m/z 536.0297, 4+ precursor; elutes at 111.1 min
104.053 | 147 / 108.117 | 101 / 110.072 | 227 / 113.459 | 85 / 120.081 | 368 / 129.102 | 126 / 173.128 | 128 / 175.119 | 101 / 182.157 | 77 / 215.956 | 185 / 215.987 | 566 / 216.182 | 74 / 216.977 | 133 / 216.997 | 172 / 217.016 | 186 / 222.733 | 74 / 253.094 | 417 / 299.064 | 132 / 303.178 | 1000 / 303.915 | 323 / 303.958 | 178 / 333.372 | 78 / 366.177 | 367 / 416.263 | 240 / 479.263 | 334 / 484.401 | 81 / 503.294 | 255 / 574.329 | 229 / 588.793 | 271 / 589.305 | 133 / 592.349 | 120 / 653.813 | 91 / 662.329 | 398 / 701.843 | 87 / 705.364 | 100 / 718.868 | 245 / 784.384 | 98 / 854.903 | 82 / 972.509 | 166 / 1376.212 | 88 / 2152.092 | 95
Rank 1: DHILLFNDAHFLMASLGAR
Confidence: 99%
Error: +0.4 ppm
Explained intensity: 62%
Source protein: Tetratricopeptide repeat protein 38 (Ttc38, A3KMP2)
Protein positions: 322-340
Taxon: Mus musculus
Order taken from the database: D1-H2, N7-H10, G17-A18
Assigned peaks: 175.119 is y1, 303.178 is y3, 416.263 is y4, 503.294 is y5, 574.329 is y6, 705.364 is y7, 701.843 is y13^2, 253.094 is b2, 366.177 is b3, 479.263 is b4, 592.349 is b5, 588.793 is b10^2, 662.329 is b11^2, 718.868 is b12^2, 784.384 is b13^2, 653.813 is b11-NH3^2, 854.903 is b15-NH3^2, 104.053 is imm(M), 110.072 is imm(H), 120.081 is imm(F)

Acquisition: The sample derives from Mus musculus. Conditions of this sample: genotype: wild type; health: healthy. The protease used was trypsin. The instrument in this experiment was Q Exactive HF-X; ions were fragmented by HCD.